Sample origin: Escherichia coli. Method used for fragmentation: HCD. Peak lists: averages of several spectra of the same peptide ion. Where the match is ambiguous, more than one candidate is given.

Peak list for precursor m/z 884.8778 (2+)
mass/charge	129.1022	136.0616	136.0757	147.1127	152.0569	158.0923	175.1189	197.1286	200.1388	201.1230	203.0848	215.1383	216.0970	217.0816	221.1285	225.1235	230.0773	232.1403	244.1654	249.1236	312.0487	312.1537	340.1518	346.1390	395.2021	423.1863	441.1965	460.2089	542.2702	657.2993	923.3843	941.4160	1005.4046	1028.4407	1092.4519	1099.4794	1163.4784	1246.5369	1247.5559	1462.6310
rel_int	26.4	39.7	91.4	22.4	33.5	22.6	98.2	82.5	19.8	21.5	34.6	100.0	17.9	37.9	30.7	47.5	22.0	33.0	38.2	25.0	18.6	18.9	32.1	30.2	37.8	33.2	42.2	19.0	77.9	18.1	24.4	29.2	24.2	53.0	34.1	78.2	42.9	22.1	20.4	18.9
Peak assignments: 175.1189: y1, 232.1403: y2, 395.2021: y3, 542.2702: y4, 657.2993: y5, 1005.4046: y8, 1092.4519: y9, 1163.4784: y10, 158.0923: y1-NH3, 941.4160: y8-CH4SO, 1028.4407: y9-CH4SO, 1099.4794: y10-CH4SO, 1246.5369: y11-CH4SO, 1462.6310: y13-CH4SO, 225.1235: b2-H2O, 340.1518: b3-H2O, 441.1965: b4-H2O, 215.1383: a2, 217.0816: internal DT, 221.1285: internal TF-CO, 230.0773: internal ND, 249.1236: internal TF, 136.0757: Y immonium, 1247.5559: y11-CH4SO isotope
Best match: ELDTFASSM(+15.99)NDFYGR, probability 99%
Mods: oxidation on M9; Calculated monoisotopic mass: 1767.7410 Da; Order not shown by the fragments: E1-F5, S8-N10